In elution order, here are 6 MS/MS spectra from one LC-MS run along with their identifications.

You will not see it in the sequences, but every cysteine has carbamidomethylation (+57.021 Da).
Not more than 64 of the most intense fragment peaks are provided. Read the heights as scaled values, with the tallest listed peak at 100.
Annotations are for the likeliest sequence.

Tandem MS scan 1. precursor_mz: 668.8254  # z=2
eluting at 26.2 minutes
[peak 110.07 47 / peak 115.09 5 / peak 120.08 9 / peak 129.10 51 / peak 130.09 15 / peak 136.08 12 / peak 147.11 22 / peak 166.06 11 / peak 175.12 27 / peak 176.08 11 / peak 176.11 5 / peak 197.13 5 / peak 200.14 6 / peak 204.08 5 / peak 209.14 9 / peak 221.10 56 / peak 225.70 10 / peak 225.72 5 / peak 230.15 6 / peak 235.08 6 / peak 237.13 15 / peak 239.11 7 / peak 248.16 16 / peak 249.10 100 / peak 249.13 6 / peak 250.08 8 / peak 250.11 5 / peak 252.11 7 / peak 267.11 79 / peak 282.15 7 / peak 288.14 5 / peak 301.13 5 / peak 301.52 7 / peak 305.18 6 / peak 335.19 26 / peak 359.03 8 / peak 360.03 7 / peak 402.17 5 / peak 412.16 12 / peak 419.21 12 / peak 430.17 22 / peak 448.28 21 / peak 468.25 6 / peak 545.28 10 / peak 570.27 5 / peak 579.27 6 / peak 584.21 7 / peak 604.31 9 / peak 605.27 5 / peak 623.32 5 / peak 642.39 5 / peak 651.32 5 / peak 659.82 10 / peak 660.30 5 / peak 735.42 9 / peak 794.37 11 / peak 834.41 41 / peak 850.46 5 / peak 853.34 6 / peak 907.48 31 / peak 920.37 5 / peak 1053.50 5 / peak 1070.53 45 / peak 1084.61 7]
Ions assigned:
imm. H	110.07
y_1-18	129.10
y_1-17	130.09
imm. Y	136.08
y_1	147.11
y_2-18	230.15
a_2	239.11
y_2	248.16
b_2-18	249.10
b_2	267.11
int HY	301.13
y_3	335.19
a_3	402.17
b_3-18	412.16
b_3	430.17
y_4	448.28
b_5-18	584.21
y_11^2	604.31
precursor-18^2	659.82
precursor-17^2	660.30
y_7	735.42
y_8	850.46
y_9	907.48
y_10-17	1053.50
y_10	1070.53
Rank 1: EHYGDTSVLSTK
Confidence: confident, 99%

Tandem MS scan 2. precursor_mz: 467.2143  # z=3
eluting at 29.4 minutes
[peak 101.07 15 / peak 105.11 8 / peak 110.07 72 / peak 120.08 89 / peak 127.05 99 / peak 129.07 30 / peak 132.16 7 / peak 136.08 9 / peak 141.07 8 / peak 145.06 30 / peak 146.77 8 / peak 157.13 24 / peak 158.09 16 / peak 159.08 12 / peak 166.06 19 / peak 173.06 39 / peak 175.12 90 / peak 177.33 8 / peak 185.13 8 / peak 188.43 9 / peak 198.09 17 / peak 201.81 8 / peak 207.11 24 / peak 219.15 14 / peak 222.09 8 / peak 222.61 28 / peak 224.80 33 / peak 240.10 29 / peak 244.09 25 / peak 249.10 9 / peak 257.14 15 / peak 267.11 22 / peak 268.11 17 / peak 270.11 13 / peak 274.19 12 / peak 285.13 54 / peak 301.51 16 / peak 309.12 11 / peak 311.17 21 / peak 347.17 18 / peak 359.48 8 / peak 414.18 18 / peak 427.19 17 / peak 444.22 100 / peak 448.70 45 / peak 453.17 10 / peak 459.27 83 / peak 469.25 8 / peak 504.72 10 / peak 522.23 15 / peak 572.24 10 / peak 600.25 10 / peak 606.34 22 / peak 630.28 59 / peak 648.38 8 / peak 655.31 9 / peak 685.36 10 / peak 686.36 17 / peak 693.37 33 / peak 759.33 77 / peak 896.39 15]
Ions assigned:
imm. H	110.07
imm. F	120.08
a_2	145.06
int AL-28	157.13
y_1-17	158.09
b_2	173.06
y_1	175.12
int AL	185.13
y_4^2	222.61
b_3	244.09
int HE-18	249.10
int FH-28	257.14
int HE	267.11
int PGD	270.11
int FH	285.13
y_3	347.17
int FHE	414.18
y_4-17	427.19
y_4	444.22
y_8^2	448.70
int HEGE	453.17
int ALFH	469.25
y_9^2	522.23
y_6	630.28
y_7	759.33
y_8	896.39
Rank 1: GDALFHEGEPGDR
Confidence: confident, 99%

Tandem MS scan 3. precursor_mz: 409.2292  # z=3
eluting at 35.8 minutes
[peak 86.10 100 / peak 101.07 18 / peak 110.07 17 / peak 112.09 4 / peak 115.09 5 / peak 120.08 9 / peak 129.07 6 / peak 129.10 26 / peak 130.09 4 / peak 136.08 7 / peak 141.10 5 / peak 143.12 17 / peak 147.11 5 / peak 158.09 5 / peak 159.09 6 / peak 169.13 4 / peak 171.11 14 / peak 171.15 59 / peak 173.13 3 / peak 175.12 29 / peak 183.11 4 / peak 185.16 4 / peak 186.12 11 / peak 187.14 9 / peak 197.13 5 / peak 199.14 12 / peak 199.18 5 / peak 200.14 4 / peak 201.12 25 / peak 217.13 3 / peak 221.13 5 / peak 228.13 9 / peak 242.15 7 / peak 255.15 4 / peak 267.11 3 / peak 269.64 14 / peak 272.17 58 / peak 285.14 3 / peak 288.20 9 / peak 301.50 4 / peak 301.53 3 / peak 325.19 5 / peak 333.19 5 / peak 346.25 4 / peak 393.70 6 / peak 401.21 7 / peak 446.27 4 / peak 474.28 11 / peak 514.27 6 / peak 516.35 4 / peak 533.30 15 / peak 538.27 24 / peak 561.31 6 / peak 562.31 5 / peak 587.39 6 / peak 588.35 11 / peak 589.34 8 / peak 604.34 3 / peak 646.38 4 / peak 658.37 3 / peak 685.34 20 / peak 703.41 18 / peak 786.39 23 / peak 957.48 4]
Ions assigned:
imm. L/I	86.10
int AG-28	101.07
imm. H	110.07
imm. R-17	112.09
imm. F	120.08
int AG	129.07
int VA-28	143.12
y_1-17	158.09
int VA	171.11
a_2	171.15
y_1	175.12
b_2	199.14
int VAG	228.13
int AGL	242.15
y_2-17	255.15
int HE	267.11
y_4^2	269.64
y_2	272.17
int FH	285.14
y_6^2	393.70
y_3	401.21
y_9^2	514.27
y_4	538.27
y_5	685.34
y_6	786.39
Rank 1: VVAGLTFHEPR
Confidence: confident, 99%

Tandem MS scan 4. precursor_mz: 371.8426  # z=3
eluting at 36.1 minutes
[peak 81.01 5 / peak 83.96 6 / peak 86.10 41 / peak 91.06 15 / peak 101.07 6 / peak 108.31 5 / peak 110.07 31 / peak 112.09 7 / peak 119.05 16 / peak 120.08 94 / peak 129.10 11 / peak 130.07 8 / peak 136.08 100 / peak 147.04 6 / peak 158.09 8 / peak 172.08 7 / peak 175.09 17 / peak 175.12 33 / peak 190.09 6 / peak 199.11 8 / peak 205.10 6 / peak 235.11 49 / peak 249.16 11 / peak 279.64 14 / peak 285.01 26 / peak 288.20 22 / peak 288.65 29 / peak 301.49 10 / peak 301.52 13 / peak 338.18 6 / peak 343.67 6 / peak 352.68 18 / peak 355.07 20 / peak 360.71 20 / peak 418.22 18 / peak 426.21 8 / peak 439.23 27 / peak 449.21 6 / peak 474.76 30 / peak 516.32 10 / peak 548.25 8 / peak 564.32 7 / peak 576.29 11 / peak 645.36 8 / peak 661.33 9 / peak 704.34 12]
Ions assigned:
imm. H	110.07
imm. R-17	112.09
imm. F	120.08
imm. Y	136.08
y_1-17	158.09
y_1	175.12
int FG	205.10
a_2	235.11
y_4-18^2	279.64
y_4^2	288.65
y_2	338.18
y_6-18^2	343.67
y_6^2	352.68
y_7^2	426.21
y_3	439.23
y_4	576.29
y_6	704.34
Rank 1: DFFGAHTYR
Confidence: confident, 99%

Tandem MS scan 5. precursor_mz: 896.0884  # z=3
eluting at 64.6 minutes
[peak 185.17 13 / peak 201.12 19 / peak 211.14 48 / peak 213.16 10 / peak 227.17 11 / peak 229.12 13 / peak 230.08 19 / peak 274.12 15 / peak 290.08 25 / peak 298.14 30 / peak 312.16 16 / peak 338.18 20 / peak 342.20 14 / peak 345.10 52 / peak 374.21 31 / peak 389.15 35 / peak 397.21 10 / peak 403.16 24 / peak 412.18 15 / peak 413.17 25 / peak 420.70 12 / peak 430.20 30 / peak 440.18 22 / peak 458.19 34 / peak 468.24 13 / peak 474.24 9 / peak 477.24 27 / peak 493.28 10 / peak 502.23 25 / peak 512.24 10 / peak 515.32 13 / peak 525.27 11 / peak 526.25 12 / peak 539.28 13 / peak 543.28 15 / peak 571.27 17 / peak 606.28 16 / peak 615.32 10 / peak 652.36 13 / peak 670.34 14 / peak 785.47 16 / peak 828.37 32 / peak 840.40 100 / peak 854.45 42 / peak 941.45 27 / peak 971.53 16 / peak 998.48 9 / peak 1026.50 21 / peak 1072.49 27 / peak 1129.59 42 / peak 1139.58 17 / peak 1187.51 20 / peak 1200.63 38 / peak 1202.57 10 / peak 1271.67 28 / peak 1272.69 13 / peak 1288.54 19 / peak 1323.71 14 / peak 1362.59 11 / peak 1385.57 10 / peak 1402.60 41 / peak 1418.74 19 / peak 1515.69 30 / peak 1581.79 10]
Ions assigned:
b_3	230.08
int DIL	342.20
b_4	345.10
int CEV	389.15
int LCE	403.16
y_7-17^2	412.18
y_7^2	420.70
a_5	430.20
b_5-18	440.18
b_5	458.19
y_4	477.24
a_6	543.28
b_6	571.27
y_5	606.28
b_7	670.34
y_7	840.40
y_8	941.45
b_10	1072.49
y_10	1187.51
y_12-17	1385.57
y_12	1402.60
y_13	1515.69
Rank 1: GGDDILVLCEVLNTDMTPHESNTR
Confidence: confident, 99%

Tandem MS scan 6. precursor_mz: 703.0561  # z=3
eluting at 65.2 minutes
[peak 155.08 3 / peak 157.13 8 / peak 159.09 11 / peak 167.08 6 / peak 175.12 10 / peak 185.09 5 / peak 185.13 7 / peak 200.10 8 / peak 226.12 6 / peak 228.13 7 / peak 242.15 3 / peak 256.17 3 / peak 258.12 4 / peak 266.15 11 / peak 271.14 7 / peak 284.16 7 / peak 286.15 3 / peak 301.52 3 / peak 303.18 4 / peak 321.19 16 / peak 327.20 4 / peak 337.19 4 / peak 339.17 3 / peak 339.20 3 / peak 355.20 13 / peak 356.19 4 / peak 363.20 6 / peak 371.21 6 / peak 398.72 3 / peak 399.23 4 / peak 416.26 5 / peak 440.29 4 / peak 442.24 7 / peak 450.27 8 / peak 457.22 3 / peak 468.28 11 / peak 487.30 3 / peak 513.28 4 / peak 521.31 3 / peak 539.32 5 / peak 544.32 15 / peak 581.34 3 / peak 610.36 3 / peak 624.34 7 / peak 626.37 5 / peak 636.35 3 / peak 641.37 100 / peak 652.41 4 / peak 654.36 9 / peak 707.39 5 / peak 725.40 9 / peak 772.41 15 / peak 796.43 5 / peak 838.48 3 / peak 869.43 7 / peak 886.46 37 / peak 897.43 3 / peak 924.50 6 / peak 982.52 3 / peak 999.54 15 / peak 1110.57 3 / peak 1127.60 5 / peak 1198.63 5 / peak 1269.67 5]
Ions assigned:
int PG	155.08
a_2	157.13
imm. W	159.09
int PS-18	167.08
y_1	175.12
int PS	185.09
b_2	185.13
int AQ	200.10
int PGA	226.12
int IN	228.13
int QI	242.15
int WA	258.12
int PSV-18	266.15
int AAQ	271.14
int PSV	284.16
y_2-17	286.15
y_2	303.18
y_6^2	321.19
int PGAL	339.20
int APSV	355.20
int QIN	356.19
int ALW	371.21
y_3	416.26
a_5	440.29
int ALWA	442.24
b_5-18	450.27
int WAAQ	457.22
b_5	468.28
y_4	487.30
b_6-18	521.31
b_6	539.32
y_5	544.32
y_6-17	624.34
y_6	641.37
b_7	652.41
int PSVALW	654.36
y_7	772.41
b_8	838.48
y_8-17	869.43
y_8	886.46
y_9-17	982.52
y_9	999.54
y_10-17	1110.57
y_10	1127.60
y_11	1198.63
y_12	1269.67
Rank 1: LAPSVALWAAQINMPGALQR
Confidence: confident, 99%

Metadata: The sample is from Streptomyces peucetius subsp. caesius. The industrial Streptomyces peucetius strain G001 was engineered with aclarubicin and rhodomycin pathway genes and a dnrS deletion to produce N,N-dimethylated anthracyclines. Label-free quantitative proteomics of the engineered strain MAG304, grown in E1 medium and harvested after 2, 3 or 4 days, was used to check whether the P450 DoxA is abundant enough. The protein sample was treated with trypsin for digestion. Recorded with HCD fragmentation (instrument: Q Exactive HF).